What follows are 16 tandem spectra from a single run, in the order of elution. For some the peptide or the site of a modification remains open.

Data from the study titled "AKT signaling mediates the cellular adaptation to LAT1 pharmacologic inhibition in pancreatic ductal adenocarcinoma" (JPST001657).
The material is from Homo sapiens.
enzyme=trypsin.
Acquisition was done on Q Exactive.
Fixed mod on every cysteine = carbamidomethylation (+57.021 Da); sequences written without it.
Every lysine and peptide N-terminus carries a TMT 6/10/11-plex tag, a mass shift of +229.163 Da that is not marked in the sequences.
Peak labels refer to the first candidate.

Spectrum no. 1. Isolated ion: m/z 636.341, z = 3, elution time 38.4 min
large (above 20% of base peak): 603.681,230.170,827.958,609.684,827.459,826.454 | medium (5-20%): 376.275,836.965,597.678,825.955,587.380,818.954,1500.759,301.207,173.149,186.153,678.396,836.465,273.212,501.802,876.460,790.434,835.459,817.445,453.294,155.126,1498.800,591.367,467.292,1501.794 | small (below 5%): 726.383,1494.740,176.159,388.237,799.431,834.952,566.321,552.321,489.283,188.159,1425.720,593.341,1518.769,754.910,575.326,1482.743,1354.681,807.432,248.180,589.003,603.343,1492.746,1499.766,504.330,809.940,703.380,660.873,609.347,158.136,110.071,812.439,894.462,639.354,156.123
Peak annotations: 603.681 [prec-98(3+)]; 230.170 [cleaved tag]; 376.275 [y(1)]; 301.207 [b(1)]; 678.396 [y(4)]; 273.212 [a(1)]; 501.802 [b(6)-98(2+)]; 876.460 [y(6)-98]; 591.367 [y(3)]; 467.292 [b(5)(2+)]; 1501.794 [y(9)-18]; 388.237 [b(2)]; 566.321 [b(7)-98(2+)]; 489.283 [b(3)]; 754.910 [y(10)-98(2+)]; 807.432 [y(5)]; 504.330 [y(2)]; 660.873 [y(8)-98(2+)]
Peptide candidates:
  ASTSKS[+79.9663]ESSQK, probability 70%
  ASTS[+79.9663]KSESSQK, probability 25%

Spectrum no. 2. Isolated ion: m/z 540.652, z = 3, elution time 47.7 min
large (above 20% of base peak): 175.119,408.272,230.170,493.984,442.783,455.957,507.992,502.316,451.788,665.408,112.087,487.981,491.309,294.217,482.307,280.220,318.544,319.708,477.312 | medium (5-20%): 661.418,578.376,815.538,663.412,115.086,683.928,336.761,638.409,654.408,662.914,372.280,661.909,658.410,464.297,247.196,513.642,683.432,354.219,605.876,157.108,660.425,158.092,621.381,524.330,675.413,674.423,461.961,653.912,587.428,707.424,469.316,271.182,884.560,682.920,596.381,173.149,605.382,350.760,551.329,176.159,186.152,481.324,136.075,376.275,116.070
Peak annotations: 175.119 [y(1)]; 408.272 [b(3)(2+)]; 230.170 [cleaved tag]; 442.783 [b(4)-98(2+)]; 507.992 [prec-98(3+)]; 112.087 [R-17 immonium]; 491.309 [b(5)-98(2+)]; 294.217 [b(1)(2+)]; 319.708 [y(5)(2+)]; 815.538 [b(3)]; 638.409 [y(5)]; 464.297 [internal-PPIR]; 354.219 [y(6)-98(2+)]; 157.108 [y(1)-18]; 158.092 [y(1)-17]; 621.381 [y(5)-17]; 524.330 [y(4)-17]; 674.423 [b(8)-98(2+)]; 587.428 [b(1)]; 707.424 [y(6)-98]; 271.182 [y(4)(2+)]; 884.560 [b(4)-98]; 596.381 [b(7)-98(2+)]; 350.760 [b(2)(2+)]
Peptide candidates:
  KIDS[+79.9663]PPIRR, probability 99%
Chemical formula: C63[13C]8H125N18[15N]2O20P
Share of listed intensity explained: 48%

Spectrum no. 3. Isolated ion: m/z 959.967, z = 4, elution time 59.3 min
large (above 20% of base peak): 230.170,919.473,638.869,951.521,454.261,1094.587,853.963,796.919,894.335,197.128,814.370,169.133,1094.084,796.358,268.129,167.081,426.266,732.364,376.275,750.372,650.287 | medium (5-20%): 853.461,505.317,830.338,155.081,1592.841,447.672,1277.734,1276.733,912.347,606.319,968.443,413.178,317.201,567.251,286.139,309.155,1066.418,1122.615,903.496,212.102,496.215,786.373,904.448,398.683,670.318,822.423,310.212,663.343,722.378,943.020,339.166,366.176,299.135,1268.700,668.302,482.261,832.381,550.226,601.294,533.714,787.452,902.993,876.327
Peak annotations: 230.170 [cleaved tag]; 919.473 [y(6)]; 638.869 [y(7)(2+)]; 951.521 [y(14)(2+)]; 454.261 [b(2)]; 1094.587 [y(17)(2+) isotope]; 853.963 [y(12)(2+) isotope]; 796.919 [y(11)(2+)]; 894.335 [b(6)-18]; 197.128 [internal-PV]; 814.370 [b(6)-98]; 169.133 [internal-PV-28]; 1094.084 [y(17)(2+)]; 268.129 [internal-PST-18]; 426.266 [a(2)]; 376.275 [y(1)]; 853.461 [y(12)(2+)]; 505.317 [y(2)]; 155.081 [internal-PG]; 1592.841 [y(11)]; 447.672 [b(6)-18(2+)]; 1277.734 [y(7) isotope]; 1276.733 [y(7)]; 912.347 [b(6)]; 968.443 [b(8)-98]; 413.178 [internal-PGGSN]; 317.201 [b(1)]; 286.139 [internal-PST]; 309.155 [internal-PGPG]; 1066.418 [b(8)]; 903.496 [y(13)(2+) isotope]; 212.102 [internal-GPG]; 670.318 [b(4)-98]; 822.423 [y(5)]; 310.212 [internal-PVI]; 339.166 [internal-SPGP]; 366.176 [internal-PGPGG]; 299.135 [internal-GSPG]; 482.261 [internal-PSTPV]; 601.294 [b(3)]; 533.714 [b(8)(2+)]; 902.993 [y(13)(2+)]
Peptide candidates:
  SHM[+15.9949]S[+79.9663]GSPGPGGSNTAPSTPVIGGSDKPGMEEK, probability 70%
  SHM[+15.9949]SGS[+79.9663]PGPGGSNTAPSTPVIGGSDKPGMEEK, probability 25%

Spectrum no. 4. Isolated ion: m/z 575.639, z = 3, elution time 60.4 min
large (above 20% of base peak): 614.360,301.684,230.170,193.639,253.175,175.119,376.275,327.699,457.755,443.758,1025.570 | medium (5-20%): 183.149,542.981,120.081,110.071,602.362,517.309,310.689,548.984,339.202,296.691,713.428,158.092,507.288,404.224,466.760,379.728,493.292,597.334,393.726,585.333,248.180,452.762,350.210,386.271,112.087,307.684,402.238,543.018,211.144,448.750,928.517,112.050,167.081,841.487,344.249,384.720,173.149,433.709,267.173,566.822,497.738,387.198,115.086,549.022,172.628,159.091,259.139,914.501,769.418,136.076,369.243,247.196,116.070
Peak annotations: 614.360 [y(5)]; 301.684 [b(3)-98(2+)]; 230.170 [cleaved tag]; 193.639 [b(1)(2+)]; 175.119 [y(1)]; 457.755 [b(6)-98(2+)]; 1025.570 [y(9)]; 183.149 [internal-PI-28]; 542.981 [prec-98(3+)]; 120.081 [F immonium]; 602.362 [b(3)-98]; 517.309 [y(4)]; 339.202 [internal-PIQ]; 713.428 [y(6)]; 158.092 [y(1)-17]; 507.288 [b(7)-98(2+)]; 404.224 [y(3)]; 597.334 [y(5)-17]; 393.726 [b(5)-98(2+)]; 350.210 [b(4)-98(2+)]; 386.271 [b(1)]; 112.087 [R-17 immonium]; 307.684 [y(5)(2+)]; 211.144 [internal-PI]; 928.517 [y(8)]; 841.487 [y(7)]; 433.709 [b(5)-18(2+)]; 267.173 [b(2)(2+)]; 497.738 [b(6)-18(2+)]; 387.198 [y(3)-17]; 259.139 [y(2)-17]; 914.501 [b(6)-98]
Peptide candidates:
  RFS[+79.9663]PSQVPIQTR, probability 99%
Chemical formula: C70[13C]4H123N21[15N]O23P
Share of listed intensity explained: 64%

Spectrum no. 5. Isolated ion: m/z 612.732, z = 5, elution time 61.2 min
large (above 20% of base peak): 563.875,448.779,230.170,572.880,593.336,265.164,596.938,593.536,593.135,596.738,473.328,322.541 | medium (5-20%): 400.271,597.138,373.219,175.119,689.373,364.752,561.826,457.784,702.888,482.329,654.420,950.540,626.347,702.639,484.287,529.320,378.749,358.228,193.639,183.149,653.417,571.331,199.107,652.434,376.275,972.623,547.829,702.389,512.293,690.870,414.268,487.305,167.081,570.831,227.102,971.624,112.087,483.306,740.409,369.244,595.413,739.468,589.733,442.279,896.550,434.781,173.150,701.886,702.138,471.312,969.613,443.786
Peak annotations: 448.779 [b(7)-98(2+)]; 230.170 [cleaved tag]; 593.336 [prec-98(5+) isotope]; 265.164 [y(4)(2+)]; 593.536 [prec-98(5+) 2nd isotope]; 593.135 [prec-98(5+)]; 373.219 [y(3)]; 175.119 [y(1)]; 689.373 [y(15)(3+)]; 561.826 [b(9)-98(2+)]; 482.329 [b(2)-17]; 950.540 [y(8)-17]; 484.287 [y(8)(2+)]; 529.320 [y(4)]; 378.749 [b(5)(2+)]; 193.639 [b(1)(2+)]; 652.434 [b(4)-17]; 512.293 [y(4)-17]; 690.870 [b(11)-98(2+)]; 414.268 [b(6)(2+)]; 112.087 [R-17 immonium]; 740.409 [y(6)-17]; 595.413 [b(3)-17]; 739.468 [b(5)-17]; 442.279 [y(9)(3+)]; 896.550 [b(7)-98]
Peptide candidates:
  RILGSAS[+79.9663]PEEEQEKPILDRPTR, probability 99%
Chemical formula: C123[13C]8H222N35[15N]2O44P
Share of listed intensity explained: 46%

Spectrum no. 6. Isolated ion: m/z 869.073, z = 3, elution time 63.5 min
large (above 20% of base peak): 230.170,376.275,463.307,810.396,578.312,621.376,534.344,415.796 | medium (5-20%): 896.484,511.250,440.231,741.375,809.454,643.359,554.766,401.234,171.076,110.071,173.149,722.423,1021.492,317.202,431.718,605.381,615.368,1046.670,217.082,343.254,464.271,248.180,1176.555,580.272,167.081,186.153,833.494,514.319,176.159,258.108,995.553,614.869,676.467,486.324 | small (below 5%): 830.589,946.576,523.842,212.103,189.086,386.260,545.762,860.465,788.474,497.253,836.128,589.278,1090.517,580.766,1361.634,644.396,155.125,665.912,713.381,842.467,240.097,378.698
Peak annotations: 230.170 [cleaved tag]; 376.275 [y(1)]; 463.307 [y(2)]; 810.396 [b(5)-98]; 578.312 [b(3)]; 621.376 [y(4)]; 534.344 [y(3)]; 896.484 [y(7)]; 440.231 [y(7)-17(2+)]; 741.375 [b(4)]; 809.454 [y(6)]; 722.423 [y(5)]; 1021.492 [b(7)-98]; 317.202 [b(1)]; 464.271 [b(2)]; 995.553 [y(8)]; 713.381 [a(4)]
Peptide candidates:
  SFNYS[+79.9663]PNSSTSEVSSTSASK, probability 99%
Chemical formula: C101[13C]8H172N25[15N]2O44P
Share of listed intensity explained: 55%

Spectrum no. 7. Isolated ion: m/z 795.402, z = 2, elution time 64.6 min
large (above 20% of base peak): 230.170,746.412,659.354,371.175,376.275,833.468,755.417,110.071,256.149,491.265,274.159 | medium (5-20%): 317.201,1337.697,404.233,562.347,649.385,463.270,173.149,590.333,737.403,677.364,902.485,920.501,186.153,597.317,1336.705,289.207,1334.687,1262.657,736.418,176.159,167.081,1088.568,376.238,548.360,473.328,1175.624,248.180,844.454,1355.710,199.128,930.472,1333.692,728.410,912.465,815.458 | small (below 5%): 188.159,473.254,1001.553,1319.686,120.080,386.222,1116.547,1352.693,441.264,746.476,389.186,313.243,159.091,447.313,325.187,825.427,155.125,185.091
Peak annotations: 230.170 [cleaved tag]; 746.412 [prec-98(2+)]; 659.354 [b(5)-98]; 376.275 [y(1)]; 833.468 [y(5)]; 491.265 [b(3)]; 317.201 [b(1)]; 404.233 [b(2)]; 649.385 [y(3)]; 463.270 [a(3)]; 590.333 [b(4)]; 902.485 [y(6)-98]; 289.207 [a(1)]; 736.418 [y(4)]; 167.081 [internal-PS-18]; 376.238 [a(2)]; 1175.624 [y(9)-98]; 930.472 [b(8)-98]; 815.458 [y(5)-18]; 473.254 [b(3)-18]; 1001.553 [y(7)-98]; 386.222 [b(2)-18]; 1116.547 [b(9)-98]; 159.091 [W immonium]; 185.091 [internal-PS]
Peptide candidates:
  SSSVS[+79.9663]PSSWK, probability 99%
Chemical formula: C61[13C]8H111N14[15N]2O24P
Share of listed intensity explained: 53%

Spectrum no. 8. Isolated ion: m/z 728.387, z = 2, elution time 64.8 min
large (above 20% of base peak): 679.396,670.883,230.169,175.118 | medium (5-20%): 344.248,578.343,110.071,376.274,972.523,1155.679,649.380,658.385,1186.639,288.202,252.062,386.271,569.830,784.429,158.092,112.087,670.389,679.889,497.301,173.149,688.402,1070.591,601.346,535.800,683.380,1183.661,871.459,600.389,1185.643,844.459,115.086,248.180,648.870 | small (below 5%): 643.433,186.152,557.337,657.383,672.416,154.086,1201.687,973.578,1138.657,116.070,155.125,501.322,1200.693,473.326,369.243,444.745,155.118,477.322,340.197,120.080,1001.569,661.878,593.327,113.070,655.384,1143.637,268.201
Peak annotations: 679.396 [prec-98(2+)]; 230.169 [cleaved tag]; 175.118 [y(1)]; 972.523 [y(8)-98]; 658.385 [y(6)-98]; 288.202 [y(2)]; 386.271 [b(1)]; 784.429 [b(4)-17]; 158.092 [y(1)-17]; 112.087 [R-17 immonium]; 497.301 [b(2)-17]; 1070.591 [b(7)-98]; 535.800 [b(7)-98(2+)]; 683.380 [b(3)-17]; 871.459 [b(5)-17]; 844.459 [y(7)-98]; 557.337 [y(5)-98]; 672.416 [a(3)]; 973.578 [a(6)]; 444.745 [b(5)(2+)]; 1001.569 [b(6)]
Peptide candidates:
  RQWTSLS[+79.9663]LR, probability 99%
Chemical formula: C58[13C]4H104N18[15N]O19P
Share of listed intensity explained: 47%

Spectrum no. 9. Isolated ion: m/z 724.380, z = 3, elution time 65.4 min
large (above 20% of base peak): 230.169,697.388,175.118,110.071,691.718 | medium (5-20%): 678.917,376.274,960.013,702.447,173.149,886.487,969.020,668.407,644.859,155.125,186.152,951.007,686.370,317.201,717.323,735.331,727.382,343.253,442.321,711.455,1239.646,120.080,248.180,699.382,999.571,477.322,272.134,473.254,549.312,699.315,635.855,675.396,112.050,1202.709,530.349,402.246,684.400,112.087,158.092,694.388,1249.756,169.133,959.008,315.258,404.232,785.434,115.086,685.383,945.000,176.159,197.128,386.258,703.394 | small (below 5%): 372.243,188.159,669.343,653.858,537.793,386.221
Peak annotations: 230.169 [cleaved tag]; 175.118 [y(1)]; 110.071 [H immonium]; 691.718 [prec-98(3+)]; 678.917 [y(9)(2+)]; 886.487 [y(7)]; 644.859 [b(8)-98(2+)]; 686.370 [y(5)]; 317.201 [b(1)]; 717.323 [b(5)-98]; 120.080 [F immonium]; 999.571 [y(8)]; 272.134 [y(2)-17]; 473.254 [b(3)-98]; 549.312 [y(4)]; 402.246 [y(3)]; 112.087 [R-17 immonium]; 158.092 [y(1)-17]; 694.388 [b(9)-98(2+)]; 404.232 [b(2)]; 785.434 [y(6)]; 669.343 [y(5)-17]; 537.793 [b(6)-98(2+)]; 386.221 [b(2)-18]
Peptide candidates:
  SSS[+79.9663]EDKITVHFINR, probability 85%
  SS[+79.9663]SEDKITVHFINR, probability 10%
Chemical formula: C86[13C]8H154N23[15N]2O31P
Share of listed intensity explained: 50%

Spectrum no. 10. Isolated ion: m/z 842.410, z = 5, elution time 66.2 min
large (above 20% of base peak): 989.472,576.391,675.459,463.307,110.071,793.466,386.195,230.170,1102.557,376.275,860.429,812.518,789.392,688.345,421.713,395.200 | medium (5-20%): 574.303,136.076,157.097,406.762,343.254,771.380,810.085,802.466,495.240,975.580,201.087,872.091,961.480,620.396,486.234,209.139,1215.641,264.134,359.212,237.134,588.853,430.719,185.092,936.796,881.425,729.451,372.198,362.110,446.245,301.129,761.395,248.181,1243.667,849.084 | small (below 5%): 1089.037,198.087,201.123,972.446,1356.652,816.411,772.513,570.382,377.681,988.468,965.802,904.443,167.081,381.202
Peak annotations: 989.472 [b(7)]; 576.391 [y(3)]; 675.459 [y(4)]; 463.307 [y(2)]; 110.071 [H immonium]; 230.170 [cleaved tag]; 1102.557 [b(8)]; 376.275 [y(1)]; 860.429 [b(6)]; 812.518 [y(5)]; 789.392 [b(5)]; 688.345 [b(4)]; 574.303 [b(3)]; 136.076 [Y immonium]; 157.097 [internal-PS-28]; 406.762 [y(5)(2+)]; 771.380 [b(5)-18]; 975.580 [y(6)]; 201.087 [internal-AE]; 961.480 [a(7)]; 209.139 [internal-HV-28]; 1215.641 [b(9)]; 359.212 [b(1)]; 237.134 [internal-HV]; 185.092 [internal-PS]; 362.110 [internal-S[+79.9663]PP]; 446.245 [b(2)]; 301.129 [internal-YH]; 761.395 [a(5)]; 849.084 [y(20)(3+)]; 1089.037 [y(17)(2+)]; 201.123 [internal-IS]; 972.446 [b(7)-17]; 1356.652 [y(22)-17(2+)]; 167.081 [internal-PS-18]
Peptide candidates:
  ESQNTAEIIS[+79.9663]PPSPDRPPHSQTSGSCYYHVISK, probability 55%
  ESQNTAEIISPPS[+79.9663]PDRPPHSQTSGSCYYHVISK, probability 35%

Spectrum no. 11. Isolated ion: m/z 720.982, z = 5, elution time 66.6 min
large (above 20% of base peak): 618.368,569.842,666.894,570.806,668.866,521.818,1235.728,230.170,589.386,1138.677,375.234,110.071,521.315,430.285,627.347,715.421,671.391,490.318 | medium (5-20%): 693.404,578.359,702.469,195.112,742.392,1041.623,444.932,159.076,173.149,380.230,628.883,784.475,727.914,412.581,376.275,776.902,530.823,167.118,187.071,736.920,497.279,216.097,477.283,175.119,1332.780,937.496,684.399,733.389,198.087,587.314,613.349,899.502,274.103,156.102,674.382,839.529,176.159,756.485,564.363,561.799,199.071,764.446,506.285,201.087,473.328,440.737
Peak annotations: 618.368 [y(9)(2+)]; 569.842 [y(8)(2+)]; 666.894 [y(10)(2+)]; 570.806 [b(6)(2+)]; 668.866 [b(8)-18(2+)]; 521.818 [b(6)-98(2+)]; 1235.728 [y(9)]; 230.170 [cleaved tag]; 1138.677 [y(8)]; 375.234 [y(3)]; 521.315 [y(7)(2+)]; 627.347 [b(7)(2+)]; 715.421 [y(11)(2+)]; 693.404 [b(9)-98(2+)]; 578.359 [b(7)-98(2+)]; 195.112 [internal-PP]; 742.392 [b(9)(2+)]; 1041.623 [y(7)]; 444.932 [y(10)(3+)]; 159.076 [internal-SA]; 380.230 [y(8)(3+)]; 628.883 [b(8)-98(2+)]; 412.581 [y(9)(3+)]; 776.902 [b(10)-18(2+)]; 167.118 [internal-PP-28]; 187.071 [internal-AD]; 736.920 [b(10)-98(2+)]; 497.279 [b(5)-18(2+)]; 216.097 [internal-SQ]; 477.283 [y(11)(3+)]; 175.119 [y(1)]; 1332.780 [y(10)]; 937.496 [b(14)-98(2+)]; 733.389 [b(9)-18(2+)]; 198.087 [internal-SQ-18]; 587.314 [y(5)]; 274.103 [internal-SAD]; 561.799 [b(6)-18(2+)]; 764.446 [internal-PPKPD]; 506.285 [b(5)(2+)]; 201.087 [internal-AE]; 440.737 [b(4)-18(2+)]
Peptide candidates:
  S[+79.9663]KGSLEITESQSADAEPPPPPKPDLSR, probability 50%
  SKGS[+79.9663]LEITESQSADAEPPPPPKPDLSR, probability 45%

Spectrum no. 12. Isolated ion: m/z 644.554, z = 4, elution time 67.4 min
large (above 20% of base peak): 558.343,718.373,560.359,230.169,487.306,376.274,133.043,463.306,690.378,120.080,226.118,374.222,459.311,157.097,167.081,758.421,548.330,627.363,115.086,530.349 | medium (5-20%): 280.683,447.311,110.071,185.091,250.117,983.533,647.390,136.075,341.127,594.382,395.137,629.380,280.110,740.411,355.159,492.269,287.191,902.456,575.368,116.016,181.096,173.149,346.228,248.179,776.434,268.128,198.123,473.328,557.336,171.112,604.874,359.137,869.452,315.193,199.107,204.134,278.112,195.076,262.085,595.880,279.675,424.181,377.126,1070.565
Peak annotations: 558.343 [b(4)]; 718.373 [b(5)]; 560.359 [y(3)]; 230.169 [cleaved tag]; 487.306 [b(3)]; 376.274 [y(1)]; 133.043 [C(cam) immonium]; 463.306 [y(2)]; 690.378 [a(5)]; 120.080 [F immonium]; 226.118 [internal-PQ]; 374.222 [b(2)]; 459.311 [a(3)]; 157.097 [internal-PS-28]; 167.081 [internal-PS-18]; 758.421 [y(5)-98]; 530.349 [a(4)]; 280.683 [y(3)(2+)]; 185.091 [internal-PS]; 983.533 [y(7)-98]; 341.127 [internal-PTC-18]; 395.137 [internal-CFS]; 629.380 [y(4)-98]; 355.159 [internal-PQE]; 492.269 [y(7)-98(2+)]; 287.191 [b(1)]; 902.456 [b(7)]; 181.096 [internal-PT-18]; 346.228 [a(2)]; 198.123 [internal-PQ-28]; 171.112 [internal-PT-28]; 359.137 [internal-PTC]; 315.193 [y(4)-98(2+)]; 199.107 [internal-PT]; 262.085 [internal-TC]; 377.126 [internal-CFS-18]; 1070.565 [y(8)-98]
Peptide candidates:
  GSLACPSPTCFSPQES[+79.9663]PSK, probability 55%
  GSLACPSPTCFS[+79.9663]PQESPSK, probability 40%

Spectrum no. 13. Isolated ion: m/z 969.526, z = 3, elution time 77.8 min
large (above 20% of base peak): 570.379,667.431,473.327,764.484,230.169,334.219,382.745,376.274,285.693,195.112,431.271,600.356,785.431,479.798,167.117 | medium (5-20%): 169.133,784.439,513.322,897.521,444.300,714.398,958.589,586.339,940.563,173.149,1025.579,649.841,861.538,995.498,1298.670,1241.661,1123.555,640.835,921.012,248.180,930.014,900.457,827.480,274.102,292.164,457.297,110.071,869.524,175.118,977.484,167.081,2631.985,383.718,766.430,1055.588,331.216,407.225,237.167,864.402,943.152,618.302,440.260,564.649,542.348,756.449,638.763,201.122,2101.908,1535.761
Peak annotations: 570.379 [y(3)]; 667.431 [y(4)]; 473.327 [y(2)]; 764.484 [y(5)]; 230.169 [cleaved tag]; 334.219 [y(4)(2+)]; 382.745 [y(5)(2+)]; 376.274 [y(1)]; 285.693 [y(3)(2+)]; 195.112 [internal-PP]; 431.271 [y(6)(2+)]; 600.356 [b(4)-98]; 479.798 [y(7)(2+)]; 167.117 [internal-PP-28]; 784.439 [b(6)-98]; 513.322 [b(3)-18]; 897.521 [b(7)-98]; 444.300 [b(2)]; 958.589 [y(7)]; 1025.579 [b(8)-98]; 861.538 [y(6)]; 995.498 [b(7)]; 1298.670 [b(11)-98]; 1241.661 [b(10)-98]; 1123.555 [b(8)]; 274.102 [internal-TDG]; 292.164 [internal-PPP]; 977.484 [b(7)-18]; 331.216 [b(1)]; 237.167 [y(2)(2+)]; 864.402 [b(6)-18]; 201.122 [internal-LS]
Peptide candidates:
  TLSS[+79.9663]PSLQTDGIAATPVPPPPPPK, probability 50%
  TLS[+79.9663]SPSLQTDGIAATPVPPPPPPK, probability 50%

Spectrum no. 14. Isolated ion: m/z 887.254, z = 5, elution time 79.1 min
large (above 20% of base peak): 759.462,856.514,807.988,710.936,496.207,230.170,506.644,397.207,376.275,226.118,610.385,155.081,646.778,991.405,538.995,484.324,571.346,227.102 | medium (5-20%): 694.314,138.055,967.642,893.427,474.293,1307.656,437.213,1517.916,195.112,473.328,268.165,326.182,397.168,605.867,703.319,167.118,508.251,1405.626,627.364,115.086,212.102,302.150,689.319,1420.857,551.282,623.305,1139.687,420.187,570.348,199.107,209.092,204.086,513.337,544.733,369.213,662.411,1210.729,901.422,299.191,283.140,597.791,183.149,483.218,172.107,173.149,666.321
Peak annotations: 759.462 [y(10)(2+)]; 856.514 [y(12)(2+)]; 807.988 [y(11)(2+)]; 710.936 [y(9)(2+)]; 496.207 [b(7)(2+)]; 230.170 [cleaved tag]; 506.644 [y(10)(3+)]; 397.207 [internal-PGLE]; 376.275 [y(1)]; 226.118 [internal-PQ]; 610.385 [y(3)]; 155.081 [internal-PG]; 646.778 [b(10)(2+)]; 991.405 [b(7)]; 538.995 [y(11)(3+)]; 484.324 [y(4)(2+)]; 571.346 [y(12)(3+)]; 227.102 [internal-EP]; 694.314 [b(11)-18(2+)]; 967.642 [y(4)]; 893.427 [b(7)-98]; 474.293 [y(9)(3+)]; 1307.656 [b(11)-98]; 437.213 [internal-PGGPQ]; 1517.916 [y(10)]; 195.112 [internal-PP]; 268.165 [internal-GLP]; 397.168 [b(1)]; 605.867 [y(7)(2+)]; 703.319 [b(11)(2+)]; 167.118 [internal-PP-28]; 508.251 [internal-PGGPQA]; 1405.626 [b(11)]; 627.364 [internal-GDKP]; 212.102 [internal-PGG]; 302.150 [internal-PFG]; 1420.857 [y(9)]; 551.282 [internal-PPLAGD]; 623.305 [internal-PGLEPE]; 1139.687 [y(6)]; 570.348 [y(6)(2+)]; 199.107 [internal-EP-28]; 209.092 [internal-EP-18]; 513.337 [y(2)]; 544.733 [b(8)(2+)]; 662.411 [y(8)(2+)]; 1210.729 [y(7)]; 901.422 [b(15)(2+)]; 283.140 [internal-GPQ]; 597.791 [b(10)-98(2+)]; 483.218 [internal-PQAGE]
Peptide candidates:
  S[+79.9663]PSHSGEPFGLPGLEPEPGGPQAGEPPPPLAGDKPHK, probability 85%
Chemical formula: C188[13C]12H307N47[15N]3O61P
Share of listed intensity explained: 88%

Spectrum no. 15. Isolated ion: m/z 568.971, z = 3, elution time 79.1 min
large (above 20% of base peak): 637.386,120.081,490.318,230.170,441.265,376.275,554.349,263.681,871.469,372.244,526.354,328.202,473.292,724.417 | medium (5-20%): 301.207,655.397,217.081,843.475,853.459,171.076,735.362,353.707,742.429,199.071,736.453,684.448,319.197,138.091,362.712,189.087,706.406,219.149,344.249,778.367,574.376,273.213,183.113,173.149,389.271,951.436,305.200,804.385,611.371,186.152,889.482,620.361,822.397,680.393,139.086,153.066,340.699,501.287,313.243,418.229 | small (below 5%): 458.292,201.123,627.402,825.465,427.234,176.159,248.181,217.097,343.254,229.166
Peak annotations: 637.386 [y(3)]; 120.081 [F immonium]; 490.318 [y(2)]; 230.170 [cleaved tag]; 441.265 [b(3)-98]; 376.275 [y(1)]; 554.349 [b(4)-98]; 871.469 [b(7)-98]; 372.244 [b(2)]; 473.292 [y(2)-17]; 301.207 [b(1)]; 655.397 [b(5)-98]; 217.081 [internal-SE]; 171.076 [internal-TS-18]; 735.362 [b(5)-18]; 742.429 [b(6)-98]; 199.071 [internal-SE-18]; 736.453 [y(4)]; 319.197 [y(3)(2+)]; 189.087 [internal-TS]; 344.249 [a(2)]; 273.213 [a(1)]; 951.436 [b(7)-18]; 620.361 [y(3)-17]; 822.397 [b(6)-18]
Peptide candidates:
  AAS[+79.9663]ITSEVFNK, probability 99%
Chemical formula: C67[13C]8H124N15[15N]2O25P
Share of listed intensity explained: 69%

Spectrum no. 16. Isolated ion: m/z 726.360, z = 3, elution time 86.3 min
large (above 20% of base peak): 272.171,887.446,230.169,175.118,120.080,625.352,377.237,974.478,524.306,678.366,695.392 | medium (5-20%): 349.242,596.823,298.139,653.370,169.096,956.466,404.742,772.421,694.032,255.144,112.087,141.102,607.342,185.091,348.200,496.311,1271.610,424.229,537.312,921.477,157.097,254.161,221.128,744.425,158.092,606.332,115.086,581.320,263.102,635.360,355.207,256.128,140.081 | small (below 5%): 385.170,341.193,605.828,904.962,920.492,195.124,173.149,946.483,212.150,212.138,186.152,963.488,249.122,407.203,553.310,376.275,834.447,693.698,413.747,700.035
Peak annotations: 272.171 [y(2)]; 887.446 [b(5)]; 230.169 [cleaved tag]; 175.118 [y(1)]; 120.080 [F immonium]; 625.352 [b(3)]; 377.237 [b(1)]; 974.478 [b(6)]; 524.306 [b(2)]; 695.392 [y(6)-98]; 349.242 [a(1)]; 596.823 [y(11)-98(2+)]; 298.139 [internal-PAE]; 169.096 [internal-PA]; 956.466 [b(6)-18]; 404.742 [y(7)-98(2+)]; 772.421 [b(4)]; 255.144 [y(2)-17]; 112.087 [R-17 immonium]; 141.102 [internal-PA-28]; 607.342 [b(3)-18]; 185.091 [internal-SP]; 348.200 [y(6)-98(2+)]; 496.311 [a(2)]; 1271.610 [b(9)]; 157.097 [internal-SP-28]; 254.161 [y(2)-18]; 221.128 [internal-FT-28]; 744.425 [a(4)]; 158.092 [y(1)-17]; 263.102 [internal-FD]; 355.207 [y(3)-98]; 256.128 [internal-SPA]; 385.170 [internal-SPAE]; 341.193 [internal-PSR]; 946.483 [a(6)]; 249.122 [internal-FT]; 553.310 [y(10)-98(2+)]; 693.698 [prec-98(3+)]
Peptide candidates:
  FFTFDSPAELPSRT[+79.9663]PR, probability 95%
Chemical formula: C94[13C]4H147N23[15N]O30P
Share of listed intensity explained: 81%